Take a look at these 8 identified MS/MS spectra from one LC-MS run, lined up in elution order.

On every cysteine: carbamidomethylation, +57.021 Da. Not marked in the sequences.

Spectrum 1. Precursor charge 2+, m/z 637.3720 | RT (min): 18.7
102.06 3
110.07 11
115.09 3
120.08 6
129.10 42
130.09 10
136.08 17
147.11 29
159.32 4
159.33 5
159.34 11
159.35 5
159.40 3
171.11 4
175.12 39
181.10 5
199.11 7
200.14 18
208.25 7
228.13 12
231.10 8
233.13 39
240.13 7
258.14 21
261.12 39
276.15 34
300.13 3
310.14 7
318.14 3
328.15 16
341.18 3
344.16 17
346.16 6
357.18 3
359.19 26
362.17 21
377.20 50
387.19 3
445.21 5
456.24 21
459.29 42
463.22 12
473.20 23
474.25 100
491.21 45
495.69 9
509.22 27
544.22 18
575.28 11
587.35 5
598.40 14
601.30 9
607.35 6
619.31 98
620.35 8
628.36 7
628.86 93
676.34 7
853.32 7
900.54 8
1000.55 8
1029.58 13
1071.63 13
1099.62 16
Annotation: y1+ 175.12 | y5+ 598.40 | y7++ 459.29 | b2+ 228.13 | b3+ 357.18 | b5+ 676.34 | b8+ 1000.55 | b9+ 1099.62 | y7-NH3+ 900.54 | y8-NH3+ 1029.58 | a2+ 200.14 | a9+ 1071.63 | parent-H2O++ 628.36 | parent-NH3++ 628.86 | Imm-E 102.06 | Imm-Y 136.08
Match: NLEYRPVKVR
Confidence: probable, 95%
PTMs: none
Cleavages seen: 5 of 9
Source protein: Surfeit locus protein 1 (SURF1, Q15526)
Protein positions: 114-123

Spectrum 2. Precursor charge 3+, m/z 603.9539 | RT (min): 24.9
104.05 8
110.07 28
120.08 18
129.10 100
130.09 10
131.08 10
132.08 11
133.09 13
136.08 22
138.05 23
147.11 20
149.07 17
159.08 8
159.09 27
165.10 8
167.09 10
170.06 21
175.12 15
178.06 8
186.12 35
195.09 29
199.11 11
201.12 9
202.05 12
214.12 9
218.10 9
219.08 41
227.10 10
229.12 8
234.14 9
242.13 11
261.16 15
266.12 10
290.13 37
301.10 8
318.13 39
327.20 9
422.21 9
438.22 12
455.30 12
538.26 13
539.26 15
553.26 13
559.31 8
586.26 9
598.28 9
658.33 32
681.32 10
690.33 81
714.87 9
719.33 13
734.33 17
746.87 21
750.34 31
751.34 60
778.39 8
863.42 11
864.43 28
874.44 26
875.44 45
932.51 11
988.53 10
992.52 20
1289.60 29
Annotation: y1+ 147.11 | y2+ 261.16 | y2++ 131.08 | y10++ 598.28 | y12++ 690.33 | y13++ 746.87 | b2+ 318.13 | y1-H2O+ 129.10 | y1-NH3+ 130.09 | y12-CH4SO++ 658.33 | y12-H2O++ 681.32 | y13-CH4SO++ 714.87 | a2+ 290.13 | Imm-M 104.05 | Imm-W 159.09
Match: WMIPSEAKESM[Oxidation]DKNK
Confidence: probable, 90%
PTMs: oxidation on M11
Cleavages seen: 5 of 14
Source protein: Isocitrate dehydrogenase [NAD] subunit alpha, mitochondrial (IDH3A, P50213)
Protein positions: 78-92

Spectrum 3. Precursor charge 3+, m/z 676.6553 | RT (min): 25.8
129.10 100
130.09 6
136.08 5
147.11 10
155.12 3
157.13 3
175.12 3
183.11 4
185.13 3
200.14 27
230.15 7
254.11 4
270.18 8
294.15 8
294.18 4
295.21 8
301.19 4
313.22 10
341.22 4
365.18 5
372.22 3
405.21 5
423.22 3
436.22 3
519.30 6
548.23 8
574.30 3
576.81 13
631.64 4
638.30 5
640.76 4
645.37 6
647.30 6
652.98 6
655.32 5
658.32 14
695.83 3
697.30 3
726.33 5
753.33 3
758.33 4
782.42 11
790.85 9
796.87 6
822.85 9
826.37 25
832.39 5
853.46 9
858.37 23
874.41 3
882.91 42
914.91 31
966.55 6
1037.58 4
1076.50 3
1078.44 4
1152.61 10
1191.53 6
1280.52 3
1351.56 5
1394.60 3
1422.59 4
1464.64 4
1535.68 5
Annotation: y1+ 147.11 | y2+ 294.15 | y3+ 365.18 | y4+ 436.22 | y6+ 638.30 | y7+ 753.33 | y13++ 758.33 | y14++ 822.85 | y15++ 858.37 | y16++ 914.91 | y17+++ 652.98 | b2+ 200.14 | b3+ 313.22 | b12++ 695.83 | b14++ 796.87 | b15++ 832.39 | y1-H2O+ 129.10 | y1-NH3+ 130.09 | y2-CH4SO+ 230.15 | y3-CH4SO+ 301.19 | y4-CH4SO+ 372.22 | y6-CH4SO+ 574.30 | y13-CH4SO++ 726.33 | y14-CH4SO++ 790.85 | y15-CH4SO++ 826.37 | y16-CH4SO++ 882.91 | b2-NH3+ 183.11 | b3-H2O+ 295.21 | parent-CH4SO+++ 655.32 | Imm-Y 136.08
Match: AKLAEQAERYDDMAAAM[Oxidation]K
Confidence: confident, 99%
PTMs: oxidation on M17
Cleavages seen: 11 of 17
Source protein: 14-3-3 protein beta/alpha (YWHAB, P31946)
Protein positions: 12-29

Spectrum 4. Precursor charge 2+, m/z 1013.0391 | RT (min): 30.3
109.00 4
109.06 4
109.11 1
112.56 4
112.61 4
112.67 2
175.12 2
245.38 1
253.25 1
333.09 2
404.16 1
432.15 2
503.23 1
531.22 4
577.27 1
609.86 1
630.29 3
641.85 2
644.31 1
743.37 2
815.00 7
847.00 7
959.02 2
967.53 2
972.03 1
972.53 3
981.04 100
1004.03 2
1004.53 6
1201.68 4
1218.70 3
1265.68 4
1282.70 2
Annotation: y1+ 175.12 | y5+ 577.27 | y12+ 1282.70 | y12++ 641.85 | y16++ 847.00 | b3+ 333.09 | b4+ 432.15 | b5+ 531.22 | b6+ 630.29 | b7+ 743.37 | y12-CH4SO+ 1218.70 | y12-NH3+ 1265.68 | y12-CH4SO++ 609.86 | y16-CH4SO++ 815.00 | a4+ 404.16 | a5+ 503.23 | parent-CH4SO++ 981.04 | parent-H2O++ 1004.03 | parent-NH3++ 1004.53
Match: GCDVVVIPAGVPRKPGM[Oxidation]TR
Confidence: probable, 90%
PTMs: oxidation on M17
Cleavages seen: 7 of 18
Source protein: Malate dehydrogenase, mitochondrial (MDH2, P40926)
Protein positions: 92-110

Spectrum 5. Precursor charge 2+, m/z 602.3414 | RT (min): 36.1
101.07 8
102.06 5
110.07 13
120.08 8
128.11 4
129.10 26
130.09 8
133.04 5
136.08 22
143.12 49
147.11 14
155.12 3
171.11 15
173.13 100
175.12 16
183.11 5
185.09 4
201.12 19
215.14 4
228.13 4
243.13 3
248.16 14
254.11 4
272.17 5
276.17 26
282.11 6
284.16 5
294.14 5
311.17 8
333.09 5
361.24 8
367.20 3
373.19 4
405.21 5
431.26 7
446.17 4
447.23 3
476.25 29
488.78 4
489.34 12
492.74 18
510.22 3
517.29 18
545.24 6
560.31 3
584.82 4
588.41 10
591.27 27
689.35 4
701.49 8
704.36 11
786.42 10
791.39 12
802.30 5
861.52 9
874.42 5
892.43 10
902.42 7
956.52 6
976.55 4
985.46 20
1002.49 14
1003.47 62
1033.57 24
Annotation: y1+ 147.11 | y2+ 248.16 | y3+ 361.24 | y4+ 489.34 | y5+ 588.41 | y6+ 701.49 | y7+ 861.52 | y7++ 431.26 | y8+ 976.55 | y8++ 488.78 | y9+ 1033.57 | y9++ 517.29 | b2+ 171.11 | b3+ 228.13 | b9+ 956.52 | y1-H2O+ 129.10 | y1-NH3+ 130.09 | a2+ 143.12 | int(GDC) 333.09 | int(CLV) 373.19 | int(LGDC) 446.17 | Imm-C(cam) 133.04
Match: GLGDCLVKITK
Confidence: confident, 99%
PTMs: only the fixed ones
Cleavages seen: 9 of 10
Source protein: ADP/ATP translocase 3 (SLC25A6, P12236)
Protein positions: 156-166

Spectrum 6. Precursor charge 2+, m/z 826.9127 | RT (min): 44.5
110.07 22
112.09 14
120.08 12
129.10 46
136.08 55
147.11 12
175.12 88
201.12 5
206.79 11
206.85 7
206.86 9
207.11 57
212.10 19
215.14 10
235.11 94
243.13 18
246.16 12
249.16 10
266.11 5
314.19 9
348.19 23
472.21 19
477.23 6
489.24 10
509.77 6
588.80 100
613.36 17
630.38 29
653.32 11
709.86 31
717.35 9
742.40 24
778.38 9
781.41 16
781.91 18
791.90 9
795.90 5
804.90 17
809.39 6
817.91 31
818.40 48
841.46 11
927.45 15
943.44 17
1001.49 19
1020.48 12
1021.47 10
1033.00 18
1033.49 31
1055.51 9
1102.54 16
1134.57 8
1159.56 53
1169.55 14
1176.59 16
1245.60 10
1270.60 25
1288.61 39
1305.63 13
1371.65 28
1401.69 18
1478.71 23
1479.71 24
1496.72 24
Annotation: y1+ 175.12 | y4+ 630.38 | y7++ 509.77 | y9+ 1176.59 | y9++ 588.80 | y10+ 1305.63 | y10++ 653.32 | y11++ 709.86 | b2+ 235.11 | b3+ 348.19 | b4+ 477.23 | b12+ 1478.71 | y2-NH3+ 314.19 | y4-NH3+ 613.36 | y5-NH3+ 742.40 | y6-NH3+ 841.46 | y7-NH3+ 1001.49 | y8-NH3+ 1102.54 | y9-NH3+ 1159.56 | y10-NH3+ 1288.61 | y11-NH3+ 1401.69 | a2+ 207.11 | parent-H2O++ 817.91 | parent-NH3++ 818.40 | int(LE-CO) 215.14 | int(LE) 243.13 | Imm-R-NH3 112.09 | Imm-Y 136.08 | b12+ 13C 1479.71
Match: AYLEGTCVEWLRR
Confidence: confident, 99%
PTMs: only the fixed ones
Cleavages seen: 6 of 12
Source protein: HLA class I histocompatibility antigen, C alpha chain (HLA-C, P10321)
Protein positions: 182-194

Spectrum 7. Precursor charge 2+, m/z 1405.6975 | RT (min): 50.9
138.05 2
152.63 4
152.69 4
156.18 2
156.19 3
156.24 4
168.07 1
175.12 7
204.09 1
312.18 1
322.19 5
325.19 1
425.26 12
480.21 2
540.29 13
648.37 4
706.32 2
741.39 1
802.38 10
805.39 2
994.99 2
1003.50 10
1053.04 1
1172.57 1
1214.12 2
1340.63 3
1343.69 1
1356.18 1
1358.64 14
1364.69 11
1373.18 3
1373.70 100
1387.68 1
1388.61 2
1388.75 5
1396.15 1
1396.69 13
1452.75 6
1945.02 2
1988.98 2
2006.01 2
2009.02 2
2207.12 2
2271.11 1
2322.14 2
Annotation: y1+ 175.12 | y2+ 312.18 | y3+ 425.26 | y4+ 540.29 | y6+ 802.38 | y9+ 1172.57 | y11+ 1358.64 | y17+ 2006.01 | y17++ 1003.50 | y18++ 1053.04 | b6+ 706.32 | b7+ 805.39 | b13+ 1452.75 | b18+ 2009.02 | b20+ 2271.11 | y11-H2O+ 1340.63 | y17-NH3+ 1988.98 | y17-NH3++ 994.99 | b7-CH4SO+ 741.39 | b13-CH4SO+ 1388.75 | b18-CH4SO+ 1945.02 | b20-CH4SO+ 2207.12 | b21-CH4SO+ 2322.14 | parent-CH4SO++ 1373.70 | parent-H2O++ 1396.69 | int(PNL) 325.19 | int(PPKIPD) 648.37
Match: SFM[Oxidation]PNLVPPKIPDGERVDFDDIHR
Confidence: probable, 90%
PTMs: oxidation on M3
Cleavages seen: 9 of 23
Source protein: Troponin T, cardiac muscle (TNNT2, P45379)
Protein positions: 79-102

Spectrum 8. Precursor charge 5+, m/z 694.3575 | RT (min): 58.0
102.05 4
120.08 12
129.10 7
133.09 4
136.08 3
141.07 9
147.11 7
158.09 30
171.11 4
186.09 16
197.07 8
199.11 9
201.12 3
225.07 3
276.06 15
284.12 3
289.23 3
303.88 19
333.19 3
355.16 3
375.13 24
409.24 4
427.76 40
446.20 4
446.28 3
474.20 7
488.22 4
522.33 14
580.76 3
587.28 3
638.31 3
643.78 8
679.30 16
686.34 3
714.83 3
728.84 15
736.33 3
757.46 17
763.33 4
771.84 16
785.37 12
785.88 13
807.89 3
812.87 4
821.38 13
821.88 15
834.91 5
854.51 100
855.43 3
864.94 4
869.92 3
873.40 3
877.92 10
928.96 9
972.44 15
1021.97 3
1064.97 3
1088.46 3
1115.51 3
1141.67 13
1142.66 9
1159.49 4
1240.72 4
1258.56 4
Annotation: y1+ 147.11 | y2+ 333.19 | y3+ 446.28 | y6+ 757.46 | y7+ 854.51 | y7++ 427.76 | y10+ 1141.67 | y11+ 1240.72 | b2+ 186.09 | b13++ 736.33 | b14++ 771.84 | b15++ 821.38 | b16++ 877.92 | b19++ 1064.97 | y1-H2O+ 129.10 | b14-NH3++ 763.33 | b15-NH3++ 812.87 | a2+ 158.09 | int(AV) 171.11 | int(PT) 199.11 | int(SL) 201.12 | int(CD) 276.06 | int(PQE) 355.16 | int(VCD) 375.13 | int(LPPT) 409.24 | int(VCDV) 474.20 | int(IVCD) 488.22 | int(PPTII) 522.33 | Imm-E 102.05 | Imm-F 120.08 | b15++ 13C 821.88
Match: NAPTPQEFREGEDAVIVCDVVSSLPPTIIWK
Confidence: probable, 90%
PTMs: only the fixed ones
Cleavages seen: 13 of 30
Source protein: Neural cell adhesion molecule 1 (NCAM1, P13591)
Protein positions: 122-152

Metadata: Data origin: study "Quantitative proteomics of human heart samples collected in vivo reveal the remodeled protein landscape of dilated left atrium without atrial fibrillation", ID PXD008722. The sample was sourced from Homo sapiens. Sample conditions: material: right atrium biopsy; clinical group: mitral valve regurgitation; fraction: 3. The proteins underwent trypsin digestion. For these measurements the instrument was Q Exactive and fragmentation was done by HCD.